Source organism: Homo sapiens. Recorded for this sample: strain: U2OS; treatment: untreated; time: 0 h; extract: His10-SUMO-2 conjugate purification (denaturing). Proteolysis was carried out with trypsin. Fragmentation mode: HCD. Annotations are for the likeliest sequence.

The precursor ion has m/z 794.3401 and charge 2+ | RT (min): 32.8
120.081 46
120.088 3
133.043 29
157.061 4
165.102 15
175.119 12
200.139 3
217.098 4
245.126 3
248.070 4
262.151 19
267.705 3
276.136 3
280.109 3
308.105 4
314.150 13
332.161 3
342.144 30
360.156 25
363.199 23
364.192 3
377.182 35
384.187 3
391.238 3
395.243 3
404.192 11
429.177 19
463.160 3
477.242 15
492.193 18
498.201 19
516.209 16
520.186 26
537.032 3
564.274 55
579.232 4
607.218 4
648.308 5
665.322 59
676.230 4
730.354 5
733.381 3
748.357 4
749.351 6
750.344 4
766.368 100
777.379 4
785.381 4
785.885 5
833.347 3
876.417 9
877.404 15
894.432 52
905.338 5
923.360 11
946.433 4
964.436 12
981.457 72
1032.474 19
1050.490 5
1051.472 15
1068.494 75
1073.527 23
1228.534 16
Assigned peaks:
m/z 175.12: y1 +R
m/z 262.15: y2 +S
m/z 363.20: y3 +T
m/z 477.24: y4 +N
m/z 564.27: y5 +S
m/z 665.32: y6 +T
m/z 766.37: y7 +T
m/z 894.43: y8 +Q
m/z 981.46: y9 +S
m/z 1068.49: y10 +S
m/z 1228.53: y11 +C[Carbamidomethyl]
m/z 360.16: b3 +[Gln->pyro-Glu]-QTF
m/z 520.19: b4 +C[Carbamidomethyl]
m/z 607.22: b5 +S
m/z 923.36: b8 +SQT
m/z 245.13: y2-NH3
m/z 748.36: y7-H2O
m/z 876.42: y8-H2O
m/z 877.40: y8-NH3
m/z 964.44: y9-NH3
m/z 1050.49: y10-H2O
m/z 1051.47: y10-NH3
m/z 342.14: b3-H2O
m/z 905.34: b8-H2O
m/z 332.16: a3
m/z 492.19: a4
m/z 248.07: internal-C[Carbamidomethyl]S
m/z 280.11: internal-FC[Carbamidomethyl]-CO
m/z 308.11: internal-FC[Carbamidomethyl]
m/z 463.16: internal-C[Carbamidomethyl]SSQ
m/z 120.08: F immonium
m/z 133.04: C(cam) immonium
Peptide: [Gln->pyro-Glu]-QTFC[Carbamidomethyl]SSQTTSNTSR 99%
Chemical formula: C62H98N20O27S | Monoisotopic mass: 1586.6631 Da | Backbone bonds with an ion: 11 of 13 | Precursor neutral mass: 1586.666 Da